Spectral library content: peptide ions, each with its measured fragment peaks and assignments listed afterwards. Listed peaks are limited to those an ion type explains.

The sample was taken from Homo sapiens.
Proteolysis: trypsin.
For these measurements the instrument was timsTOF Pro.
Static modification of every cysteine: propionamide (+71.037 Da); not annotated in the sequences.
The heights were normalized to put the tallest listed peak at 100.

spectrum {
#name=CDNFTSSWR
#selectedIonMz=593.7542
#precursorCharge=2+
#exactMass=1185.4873
  Peak m/z     height annotation
   344.173         12    y2-NH3+
   386.111         10    b3-H2O+
   404.125         25        b3+
   535.264         49        y4+
   636.312        100        y5+
   765.376         11    y6-H2O+
   783.378         42        y6+
   880.398         22    y7-NH3+
   897.423         72        y7+
  1012.452         47        y8+
}
Confidence: 99%